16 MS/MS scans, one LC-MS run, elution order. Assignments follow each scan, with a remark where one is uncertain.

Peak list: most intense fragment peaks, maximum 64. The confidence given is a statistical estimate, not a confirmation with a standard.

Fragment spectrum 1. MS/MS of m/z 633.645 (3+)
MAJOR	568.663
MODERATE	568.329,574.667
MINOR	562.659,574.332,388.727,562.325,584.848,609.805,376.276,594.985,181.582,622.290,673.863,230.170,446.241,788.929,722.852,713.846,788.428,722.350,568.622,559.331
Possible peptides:
1. [TMT6plex]-S[Phospho]SK[TMT6plex]S[Phospho]DREDK[TMT6plex] 0.35
2. [TMT6plex]-SS[Phospho]K[TMT6plex]S[Phospho]DREDK[TMT6plex] 0.30
3. [TMT6plex]-S[Phospho]S[Phospho]K[TMT6plex]SDREDK[TMT6plex] 0.25
The fragments leave the site open.
Protein's organism: Plasmodium falciparum
Peak annotations (top candidate): whole tag (230.170), y1 (376.276), y4^2 (388.727), y5^2 (446.241)

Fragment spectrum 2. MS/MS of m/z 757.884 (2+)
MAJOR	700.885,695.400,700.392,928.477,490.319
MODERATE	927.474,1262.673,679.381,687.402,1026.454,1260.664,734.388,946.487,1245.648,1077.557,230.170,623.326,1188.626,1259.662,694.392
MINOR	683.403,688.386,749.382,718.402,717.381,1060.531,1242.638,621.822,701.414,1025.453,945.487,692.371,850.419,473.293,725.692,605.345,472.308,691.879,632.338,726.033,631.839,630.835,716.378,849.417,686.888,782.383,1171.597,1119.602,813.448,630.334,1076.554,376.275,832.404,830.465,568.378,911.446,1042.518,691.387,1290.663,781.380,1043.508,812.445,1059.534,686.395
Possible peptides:
1. [TMT6plex]-S[Phospho]LRDEDNK[TMT6plex] 0.99
Modifications: a TMT 6/10/11-plex tag on the N-terminus, phosphorylation on S1 and a TMT 6/10/11-plex tag on K8
Molecular formula: C54[13C]8H106N15[15N]2O24P
Bonds covered: 5 of 7
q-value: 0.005
Protein's organism: Plasmodium falciparum
Peak annotations: whole tag (230.170), y1 (376.275), y2-18 (472.308), y2-17 (473.293), y2 (490.319), b3-98 (568.378), y3 (605.345), b4-98 (683.403), y4-18 (716.378), y4 (734.388), b4 (781.380), b5-98 (812.445), y5 (849.417), b6-98 (927.474), b6 (1025.453)

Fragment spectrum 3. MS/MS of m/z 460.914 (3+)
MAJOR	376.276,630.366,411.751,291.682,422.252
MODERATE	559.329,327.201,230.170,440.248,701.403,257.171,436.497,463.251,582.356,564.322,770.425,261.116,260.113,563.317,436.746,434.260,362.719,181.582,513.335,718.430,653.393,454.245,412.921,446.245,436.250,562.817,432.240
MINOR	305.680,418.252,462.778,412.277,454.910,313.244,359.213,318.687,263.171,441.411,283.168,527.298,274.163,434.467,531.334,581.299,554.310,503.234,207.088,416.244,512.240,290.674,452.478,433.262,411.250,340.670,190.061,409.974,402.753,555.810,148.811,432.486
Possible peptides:
1. [TMT6plex]-ESLAAS[Phospho]HK[TMT6plex] 0.99
Modifications: a TMT 6/10/11-plex tag on the N-terminus, phosphorylation on S6 and a TMT 6/10/11-plex tag on K8
Molecular formula: C51[13C]8H100N13[15N]2O20P
Bonds covered: 7 of 7
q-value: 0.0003
Protein's organism: Plasmodium falciparum
Peak annotations: whole tag (230.170), y2^2 (257.171), y3-98^2 (291.682), y4-98^2 (327.201), y3^2 (340.670), b1 (359.213), y5-98^2 (362.719), y1 (376.276), a2 (418.252), b2 (446.245), b7-98^2 (454.245), precursor-18^3 (454.910), y7-98^2 (462.778), b7^2 (503.234), y2 (513.335), a3 (531.334), b3 (559.329), y3-98 (582.356), b4 (630.366), y4-98 (653.393), b5 (701.403), b6-98 (770.425)

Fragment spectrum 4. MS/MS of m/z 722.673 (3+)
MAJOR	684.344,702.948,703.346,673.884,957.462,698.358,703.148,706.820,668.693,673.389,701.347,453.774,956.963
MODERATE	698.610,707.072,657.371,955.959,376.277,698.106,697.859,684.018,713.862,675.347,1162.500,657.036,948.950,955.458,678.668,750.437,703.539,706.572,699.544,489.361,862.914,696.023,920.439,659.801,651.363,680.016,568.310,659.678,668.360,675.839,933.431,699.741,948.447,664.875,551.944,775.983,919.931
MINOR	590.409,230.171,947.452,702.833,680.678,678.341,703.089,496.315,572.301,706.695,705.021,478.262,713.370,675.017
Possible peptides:
1. [TMT6plex]-NNNEYS[Phospho]NDRC[Carbamidomethyl]TLK[TMT6plex] 0.99
Modifications: a TMT 6/10/11-plex tag on the N-terminus, phosphorylation on S6, carbamidomethylation on C10 and a TMT 6/10/11-plex tag on K13
Molecular formula: C80[13C]8H143N24[15N]2O33PS
Bonds covered: 8 of 12
Protein's organism: Plasmodium falciparum
Peak annotations: whole tag (230.171), y1 (376.277), y5^2 (453.774), y2 (489.361), y7^2 (568.310), b3 (572.301), y3 (590.409), b9-98^2 (659.801), b4 (701.347), y4 (750.437), y12-98^2 (862.914), b6-98 (933.431), b8-98 (1162.500)

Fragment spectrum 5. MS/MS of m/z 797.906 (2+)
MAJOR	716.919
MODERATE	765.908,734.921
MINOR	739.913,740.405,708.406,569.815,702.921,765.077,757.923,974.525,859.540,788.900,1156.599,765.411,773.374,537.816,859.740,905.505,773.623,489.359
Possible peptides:
1. [TMT6plex]-ENRIYS[Phospho]M[Oxidation]K[TMT6plex] 0.90
Modifications: a TMT 6/10/11-plex tag on the N-terminus, phosphorylation on S6, oxidation on M7 and a TMT 6/10/11-plex tag on K8
Molecular formula: C60[13C]8H114N15[15N]2O22PS
Bonds covered: 1 of 7
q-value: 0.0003
Protein's organism: Plasmodium falciparum
Peak annotations: y7-98^2 (569.815), precursor-64^2 (765.908), precursor-18^2 (788.900), b5 (905.505), b6-98 (974.525)

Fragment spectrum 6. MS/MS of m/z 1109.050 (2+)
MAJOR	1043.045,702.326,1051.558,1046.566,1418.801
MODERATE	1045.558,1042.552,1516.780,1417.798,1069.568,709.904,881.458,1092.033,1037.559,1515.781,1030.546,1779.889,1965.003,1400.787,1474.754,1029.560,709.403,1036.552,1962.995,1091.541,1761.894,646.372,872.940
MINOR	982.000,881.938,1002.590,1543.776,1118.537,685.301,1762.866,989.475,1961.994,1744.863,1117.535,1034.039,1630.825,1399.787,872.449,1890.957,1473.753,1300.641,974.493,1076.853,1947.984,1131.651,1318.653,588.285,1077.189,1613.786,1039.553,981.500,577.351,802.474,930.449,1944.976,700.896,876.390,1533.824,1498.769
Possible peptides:
1. [TMT6plex]-ENNDSSIQSIRS[Phospho]NSK[TMT6plex] 0.90
2. [TMT6plex]-ENNDSSIQSIRSNS[Phospho]K[TMT6plex] 0.10
The fragments leave the site open.
Modifications: a TMT 6/10/11-plex tag on the N-terminus, phosphorylation on S12 and a TMT 6/10/11-plex tag on K15
Molecular formula: C81[13C]8H152N25[15N]2O36P
Bonds covered: 7 of 14
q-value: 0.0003
Protein's organism: Plasmodium falciparum
Peak annotations (top candidate): y3 (577.351), y4-98 (646.372), b4-17 (685.301), b4 (702.326), y11-98^2 (709.403), y5-98 (802.474), b6 (876.390), b7 (989.475), y7-98 (1002.590), b8 (1117.535), b8 iso1 (1118.537), y11-98 (1417.798), b11 (1473.753), y11 (1515.781), y12-17 (1613.786), y13 (1744.863)

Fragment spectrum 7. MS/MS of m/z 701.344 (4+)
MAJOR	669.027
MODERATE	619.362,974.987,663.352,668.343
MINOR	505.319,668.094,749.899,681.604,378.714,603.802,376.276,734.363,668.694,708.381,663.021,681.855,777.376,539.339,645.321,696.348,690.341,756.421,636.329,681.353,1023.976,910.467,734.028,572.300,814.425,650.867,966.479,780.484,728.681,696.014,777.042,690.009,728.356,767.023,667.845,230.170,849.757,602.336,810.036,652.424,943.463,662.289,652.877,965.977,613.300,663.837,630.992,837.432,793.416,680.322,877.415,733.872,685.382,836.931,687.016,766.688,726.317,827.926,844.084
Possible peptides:
1. [TMT6plex]-NNNIEEK[TMT6plex]DT[Phospho]SSFEHNEK[TMT6plex] 0.90
2. [TMT6plex]-NNNIEEK[TMT6plex]DTS[Phospho]SFEHNEK[TMT6plex] 0.10
The fragments leave the site open.
Modifications: a TMT 6/10/11-plex tag on the N-terminus, a TMT 6/10/11-plex tag on K7, phosphorylation on T9 and a TMT 6/10/11-plex tag on K17
Molecular formula: C107[13C]12H188N28[15N]3O44P
Bonds covered: 11 of 16
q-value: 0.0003
Protein's organism: Plasmodium falciparum
Peak annotations (top candidate): whole tag (230.170), y1 (376.276), y4^2 (378.714), y2 (505.319), b3 (572.300), y3-17 (602.336), y8^2 (603.802), y3 (619.362), y9-98^2 (645.321), b7^2 (650.867), b4 (685.382), b8^2 (708.381), b9-98^2 (749.899), y4 (756.421), b15^3 (766.688), b15^3 iso1 (767.023), b10-98^2 (793.416), b5 (814.425), b11-98^2 (836.931), b11-98^2 iso1 (837.432), b11-17^2 (877.415), b12-98^2 (910.467), b6 (943.463), b13-98^2 (974.987), b13^2 (1023.976)

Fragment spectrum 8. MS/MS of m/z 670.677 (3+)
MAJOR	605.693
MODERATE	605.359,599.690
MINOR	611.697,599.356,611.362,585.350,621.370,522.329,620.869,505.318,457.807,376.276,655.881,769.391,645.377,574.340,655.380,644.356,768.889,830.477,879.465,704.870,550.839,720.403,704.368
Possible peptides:
1. [TMT6plex]-VVK[TMT6plex]EEGS[Phospho]AS[Phospho]EK[TMT6plex] 0.90
Modifications: a TMT 6/10/11-plex tag on the N-terminus, a TMT 6/10/11-plex tag on K3, phosphorylation on S7, phosphorylation on S9 and a TMT 6/10/11-plex tag on K11
Molecular formula: C72[13C]12H145N16[15N]3O32P2
Bonds covered: 5 of 10
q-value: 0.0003
Protein's organism: Plasmodium falciparum
Peak annotations: y1 (376.276), b4^2 (457.807), y2 (505.318), b5^2 (522.329), b6^2 (550.839), y3-98 (574.340), b7-98^2 (585.350), b8-98^2 (620.869), b8-98^2 iso1 (621.370), y4-98 (645.377), b9-98^2 (704.368), b9-98^2 iso1 (704.870), b10-98^2 (768.889), b10-98^2 iso1 (769.391)

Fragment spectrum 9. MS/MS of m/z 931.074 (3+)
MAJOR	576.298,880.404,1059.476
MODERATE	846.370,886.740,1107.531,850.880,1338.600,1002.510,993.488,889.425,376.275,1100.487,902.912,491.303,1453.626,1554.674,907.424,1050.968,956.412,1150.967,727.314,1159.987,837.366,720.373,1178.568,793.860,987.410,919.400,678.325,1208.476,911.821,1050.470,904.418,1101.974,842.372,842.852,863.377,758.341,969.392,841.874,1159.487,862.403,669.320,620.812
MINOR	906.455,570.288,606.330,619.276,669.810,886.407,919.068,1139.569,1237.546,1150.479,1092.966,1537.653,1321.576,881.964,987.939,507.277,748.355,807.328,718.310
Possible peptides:
1. [TMT6plex]-NYS[Phospho]PSEIHTDC[Carbamidomethyl]ANIC[Carbamidomethyl]NDDK[TMT6plex] 0.55
2. [TMT6plex]-NYS[Phospho]PSELHTDC[Carbamidomethyl]ANIC[Carbamidomethyl]NDDK[TMT6plex] 0.45
These differ only by I and L, which have the same mass.
Peak annotations (top candidate): y1 (376.275), y2 (491.303), b2 (507.277), b8-98^2 (570.288), b3-98 (576.298), y3 (606.330), b8^2 (619.276), b9-98^2 (620.812), b10-98^2 (678.325), b10-18^2 (718.310), y4 (720.373), b10^2 (727.314), b11-98^2 (758.341), b12-98^2 (793.860), b11^2 (807.328), y12-18^2 (837.366), b12^2 (842.852), y12^2 (846.370), b13-98^2 (850.880), y5-17 (863.377), y5 (880.404), b6-98 (889.425), y13^2 (902.912), b14-98^2 (907.424), b14^2 (956.412), b6-18 (969.392), b6 (987.410), y6 (993.488), b7-98 (1002.510), y16-18^2 (1050.470), y16-17^2 (1050.968), y16^2 (1059.476), b7 (1100.487), b17-98^2 (1101.974), y7 (1107.531), b8-98 (1139.569), b17^2 (1150.967), b18-98^2 (1159.487), b18-98^2 iso1 (1159.987), y8 (1178.568), b18^2 (1208.476), b8 (1237.546), b9-17 (1321.576), b9 (1338.600), b10 (1453.626), y11-17 (1537.653), y11 (1554.674)

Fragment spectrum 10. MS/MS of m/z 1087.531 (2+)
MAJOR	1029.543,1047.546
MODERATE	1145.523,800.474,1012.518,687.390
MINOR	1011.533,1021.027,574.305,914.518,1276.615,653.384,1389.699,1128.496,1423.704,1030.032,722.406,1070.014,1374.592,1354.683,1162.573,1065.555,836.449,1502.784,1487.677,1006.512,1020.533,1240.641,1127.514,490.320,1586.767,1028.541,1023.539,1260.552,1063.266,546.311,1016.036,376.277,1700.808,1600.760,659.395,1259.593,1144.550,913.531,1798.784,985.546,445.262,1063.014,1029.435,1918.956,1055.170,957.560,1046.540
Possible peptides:
1. [TMT6plex]-TNEIINDPNNS[Phospho]YNK[TMT6plex] 0.99
Modifications: a TMT 6/10/11-plex tag on the N-terminus, phosphorylation on S11 and a TMT 6/10/11-plex tag on K14
Molecular formula: C84[13C]8H147N22[15N]2O34P
Bonds covered: 11 of 13
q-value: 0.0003
Protein's organism: Plasmodium falciparum
Peak annotations: y1 (376.277), b2 (445.262), y2 (490.320), a3 (546.311), b3 (574.305), y3 (653.384), a4 (659.395), b4 (687.390), y4-98 (722.406), b5 (800.474), y5-98 (836.449), b6 (914.518), b7-18 (1011.533), b7-17 (1012.518), b7 (1029.543), y7-98 (1047.546), y7-18 (1127.514), y7-17 (1128.496), y7 (1145.523), y8-98 (1162.573), b9 (1240.641), y8 (1260.552), y9-98 (1276.615), b10 (1354.683), y9 (1374.592), y10-98 (1389.699), b11-98 (1423.704), y10 (1487.677), y11-98 (1502.784), b12-98 (1586.767), y11 (1600.760), b13-98 (1700.808), b13 (1798.784)

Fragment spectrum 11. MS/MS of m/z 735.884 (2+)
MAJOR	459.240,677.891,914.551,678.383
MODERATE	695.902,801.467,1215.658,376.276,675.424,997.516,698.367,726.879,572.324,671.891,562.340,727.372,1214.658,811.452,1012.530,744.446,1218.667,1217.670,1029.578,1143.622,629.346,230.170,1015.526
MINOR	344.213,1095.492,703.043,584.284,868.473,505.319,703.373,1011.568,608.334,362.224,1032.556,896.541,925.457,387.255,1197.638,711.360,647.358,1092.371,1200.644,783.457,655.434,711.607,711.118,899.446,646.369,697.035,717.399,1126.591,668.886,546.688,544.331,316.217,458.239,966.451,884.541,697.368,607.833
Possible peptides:
1. [TMT6plex]-NDLGS[Phospho]LGEK[TMT6plex] 0.99
Modifications: a TMT 6/10/11-plex tag on the N-terminus, phosphorylation on S5 and a TMT 6/10/11-plex tag on K9
Molecular formula: C54[13C]8H106N13[15N]2O23P
Bonds covered: 8 of 8
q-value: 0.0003
Protein's organism: Plasmodium falciparum
Peak annotations: whole tag (230.170), a1 (316.217), b1 (344.213), y1 (376.276), b2 (459.240), y2 (505.319), a3 (544.331), y3 (562.340), b3 (572.324), b4 (629.346), y4 (675.424), b5-98 (698.367), precursor-18^2 (726.879), precursor-17^2 (727.372), y5-98 (744.446), y6-98 (801.467), b6-98 (811.452), b7-98 (868.473), y6 (899.446), y7-98 (914.551), b7 (966.451), b8-98 (997.516), y7 (1012.530), y8-98 (1029.578), b8 (1095.492)

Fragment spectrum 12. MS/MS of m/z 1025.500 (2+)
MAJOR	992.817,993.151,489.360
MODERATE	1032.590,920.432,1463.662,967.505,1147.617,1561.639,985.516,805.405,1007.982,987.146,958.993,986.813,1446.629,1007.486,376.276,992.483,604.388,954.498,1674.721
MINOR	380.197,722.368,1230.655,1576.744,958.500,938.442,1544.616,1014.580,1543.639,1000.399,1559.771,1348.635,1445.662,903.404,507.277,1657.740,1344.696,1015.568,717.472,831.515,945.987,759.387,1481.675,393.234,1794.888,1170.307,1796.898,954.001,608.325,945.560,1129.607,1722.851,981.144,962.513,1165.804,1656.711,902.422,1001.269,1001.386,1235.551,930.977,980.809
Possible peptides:
1. [TMT6plex]-YNTNT[Phospho]DSNNIDIK[TMT6plex] 0.99
Modifications: a TMT 6/10/11-plex tag on the N-terminus, phosphorylation on T5 and a TMT 6/10/11-plex tag on K13
Molecular formula: C78[13C]8H139N20[15N]2O33P
Bonds covered: 12 of 12
Protein's organism: Plasmodium falciparum
Peak annotations: y1 (376.276), b1 (393.234), y2 (489.360), b2 (507.277), y3 (604.388), b3 (608.325), y4 (717.472), b4 (722.368), b5-98 (805.405), y5 (831.515), b6-98 (920.432), y6 (945.560), b6-18 (1000.399), b6-17 (1001.386), y7-18 (1014.580), y7-17 (1015.568), y7 (1032.590), y8-18 (1129.607), y8 (1147.617), y9-98 (1230.655), b9-98 (1235.551), y10-98 (1344.696), b10-98 (1348.635), b11-98 (1463.662), b11-18 (1543.639), b11-17 (1544.616), b11 (1561.639), b12-98 (1576.744), b12-18 (1656.711), b12 (1674.721)

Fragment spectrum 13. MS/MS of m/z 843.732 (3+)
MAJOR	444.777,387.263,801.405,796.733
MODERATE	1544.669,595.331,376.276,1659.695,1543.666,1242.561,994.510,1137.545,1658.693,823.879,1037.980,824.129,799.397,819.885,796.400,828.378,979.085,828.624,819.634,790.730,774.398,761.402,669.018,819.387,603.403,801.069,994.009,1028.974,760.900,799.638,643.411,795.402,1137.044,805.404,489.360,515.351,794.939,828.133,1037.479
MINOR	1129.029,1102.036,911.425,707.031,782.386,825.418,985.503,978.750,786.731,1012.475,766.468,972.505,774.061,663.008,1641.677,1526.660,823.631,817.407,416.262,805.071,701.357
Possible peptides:
1. [Acetyl]-S[Phospho]TTNPTRETTEWDDLQRK[TMT6plex] 0.55
2. [Acetyl]-ST[Phospho]TNPTRETTEWDDLQRK[TMT6plex] 0.15
3. [Acetyl]-STT[Phospho]NPTRETTEWDDLQRK[TMT6plex] 0.10
4. [Acetyl]-STTNPT[Phospho]RETTEWDDLQRK[TMT6plex] 0.10
The fragments leave the site open.
Protein's organism: Plasmodium falciparum
Peak annotations (top candidate): y1 (376.276), y4^2 (387.263), y5^2 (444.777), y2-17 (515.351), y7^2 (595.331), y3-17 (643.411), y10^2 (760.900), y10^2 iso1 (761.402), y17^3 (774.061), y17^3 iso1 (774.398), b7-98 (782.386), y11^2 (825.418), b8-98 (911.425), y14-17^2 (994.009), b9-98 (1012.475), b11-98 (1242.561), b13-98 (1543.666), b13-98 iso1 (1544.669), b14-98 (1658.693), b14-98 iso1 (1659.695)

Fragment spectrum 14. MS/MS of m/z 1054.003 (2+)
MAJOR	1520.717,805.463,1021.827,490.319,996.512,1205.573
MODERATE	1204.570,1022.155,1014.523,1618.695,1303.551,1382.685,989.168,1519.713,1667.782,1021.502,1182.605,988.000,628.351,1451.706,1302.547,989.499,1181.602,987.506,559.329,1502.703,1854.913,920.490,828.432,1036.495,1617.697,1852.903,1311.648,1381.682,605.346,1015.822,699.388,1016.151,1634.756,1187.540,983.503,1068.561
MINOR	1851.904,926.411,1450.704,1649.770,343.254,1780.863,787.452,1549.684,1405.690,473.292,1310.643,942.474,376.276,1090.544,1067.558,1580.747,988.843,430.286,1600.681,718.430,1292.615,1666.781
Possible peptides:
1. [TMT6plex]-LSES[Phospho]AENFDSLDNK[TMT6plex] 0.99
Modifications: a TMT 6/10/11-plex tag on the N-terminus, phosphorylation on S4 and a TMT 6/10/11-plex tag on K14
Molecular formula: C81[13C]8H142N19[15N]2O35P
Bonds covered: 13 of 13
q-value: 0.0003
Protein's organism: Plasmodium falciparum
Peak annotations: b1 (343.254), y1 (376.276), b2 (430.286), y2-17 (473.292), y2 (490.319), b3 (559.329), y3 (605.346), b4-98 (628.351), b5-98 (699.388), y4 (718.430), y5-18 (787.452), y5 (805.463), b6-98 (828.432), y6 (920.490), b6 (926.411), b7-98 (942.474), y7 (1067.558), y8 (1181.602), y8 iso1 (1182.605), b9-98 (1204.570), b9 (1302.547), y9 (1310.643), y10 (1381.682), y11-98 (1450.704), b12-98 (1519.713), b12 (1617.697), y13-98 (1666.781)

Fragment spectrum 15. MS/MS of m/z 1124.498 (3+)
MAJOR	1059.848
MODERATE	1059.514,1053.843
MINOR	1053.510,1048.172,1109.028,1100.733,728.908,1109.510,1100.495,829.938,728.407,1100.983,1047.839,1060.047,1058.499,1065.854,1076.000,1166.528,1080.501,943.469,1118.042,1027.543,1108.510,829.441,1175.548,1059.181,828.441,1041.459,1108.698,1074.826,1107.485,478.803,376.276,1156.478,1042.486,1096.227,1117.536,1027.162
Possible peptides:
1. [TMT6plex]-TNNS[Phospho]LSDDNNYS[Phospho]SDELEEFYLRK[TMT6plex] 0.30
2. [TMT6plex]-TNNSLS[Phospho]DDNNYS[Phospho]SDELEEFYLRK[TMT6plex] 0.25
3. [TMT6plex]-T[Phospho]NNSLSDDNNYS[Phospho]SDELEEFYLRK[TMT6plex] 0.15
4. [TMT6plex]-TNNS[Phospho]LSDDNNYSS[Phospho]DELEEFYLRK[TMT6plex] 0.05
The fragments leave the site open.
Peak annotations (top candidate): y1 (376.276), y9^2 (728.407), y9^2 iso1 (728.908), b6-98 (828.441), y11^2 (829.441), y11^2 iso1 (829.938), b7-98 (943.469), b7 (1041.459), y14-18^2 (1042.486), b8-98 (1058.499), y15-98^2 (1059.514), y15^2 (1108.510), b8 (1156.478)

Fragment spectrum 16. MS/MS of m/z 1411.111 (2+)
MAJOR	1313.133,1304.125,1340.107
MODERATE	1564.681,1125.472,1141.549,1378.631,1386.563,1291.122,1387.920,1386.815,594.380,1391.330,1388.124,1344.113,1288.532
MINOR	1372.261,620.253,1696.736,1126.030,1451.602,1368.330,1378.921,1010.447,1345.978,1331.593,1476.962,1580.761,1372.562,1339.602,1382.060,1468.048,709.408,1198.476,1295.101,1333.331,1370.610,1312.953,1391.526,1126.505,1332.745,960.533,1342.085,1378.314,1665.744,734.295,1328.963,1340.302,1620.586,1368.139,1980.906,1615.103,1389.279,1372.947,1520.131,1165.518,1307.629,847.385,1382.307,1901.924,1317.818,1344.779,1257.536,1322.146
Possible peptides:
1. [TMT6plex]-C[Carbamidomethyl]DDNIYDYYITS[Phospho]S[Phospho]IDAFK[TMT6plex] 0.95
Modifications: a TMT 6/10/11-plex tag on the N-terminus, carbamidomethylation on C1, phosphorylation on S12, phosphorylation on S13 and a TMT 6/10/11-plex tag on K18
Molecular formula: C114[13C]8H181N23[15N]2O45P2S
Bonds covered: 11 of 17
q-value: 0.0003
Protein's organism: Plasmodium falciparum
Peak annotations: y3 (594.380), b3 (620.253), y4 (709.408), b4 (734.295), b5 (847.385), b6 (1010.447), b7 (1125.472), y8 (1257.536), b8 (1288.532), y9 (1370.610), b9 (1451.602), b10 (1564.681), b11 (1665.744), y11 (1696.736)

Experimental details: In terms of species, the sample is from Plasmodium falciparum 3D7. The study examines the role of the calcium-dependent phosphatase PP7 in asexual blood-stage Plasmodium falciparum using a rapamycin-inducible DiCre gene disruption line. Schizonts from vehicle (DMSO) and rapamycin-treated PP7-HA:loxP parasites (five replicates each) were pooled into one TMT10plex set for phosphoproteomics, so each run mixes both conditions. Conditions of this sample: strain: 3D7 DiCre PP7-HA:loxP; material: schizonts (saponin-lysed parasite pellet); medium: RPMI 1640 with Albumax II in human erythrocytes; extract: SMOAC phosphopeptide enrichment, basic reversed-phase fractionation; tmt channels: vehicle (DMSO) vs rapamycin-induced PP7 disruption, 5 each; fraction: fraction 4. The digestion used trypsin. How were the spectra acquired? On Orbitrap Eclipse, using CID.